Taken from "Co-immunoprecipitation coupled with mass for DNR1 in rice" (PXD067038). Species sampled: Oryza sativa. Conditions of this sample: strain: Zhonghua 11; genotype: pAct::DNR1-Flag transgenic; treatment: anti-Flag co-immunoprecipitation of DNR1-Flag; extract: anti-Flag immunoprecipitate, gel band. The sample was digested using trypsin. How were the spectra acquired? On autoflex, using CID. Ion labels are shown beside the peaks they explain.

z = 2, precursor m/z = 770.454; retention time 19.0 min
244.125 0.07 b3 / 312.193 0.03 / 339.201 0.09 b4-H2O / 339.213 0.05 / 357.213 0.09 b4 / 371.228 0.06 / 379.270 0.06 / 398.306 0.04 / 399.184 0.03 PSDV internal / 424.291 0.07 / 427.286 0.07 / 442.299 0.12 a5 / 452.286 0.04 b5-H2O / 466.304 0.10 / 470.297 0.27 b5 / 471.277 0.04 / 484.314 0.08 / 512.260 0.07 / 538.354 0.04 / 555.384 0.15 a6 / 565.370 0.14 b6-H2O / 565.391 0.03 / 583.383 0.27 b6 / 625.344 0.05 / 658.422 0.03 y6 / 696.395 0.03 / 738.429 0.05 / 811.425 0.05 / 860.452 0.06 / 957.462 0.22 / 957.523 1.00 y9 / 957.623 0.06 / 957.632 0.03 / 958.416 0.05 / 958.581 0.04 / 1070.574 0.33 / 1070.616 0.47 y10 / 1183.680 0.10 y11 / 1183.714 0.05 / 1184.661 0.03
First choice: GVSLLLPSDVIIADK (confidence 90%)
Mods: none
Elemental formula: C70H122N16O22
Calculated mass: 1538.8920 Da
Intensity explained: 62%
Cleavages seen: 5 of 14
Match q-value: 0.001
Protein match: Phosphoglycerate kinase (Os05g0496200, A0A0P0WP33)
Position in protein: 340-354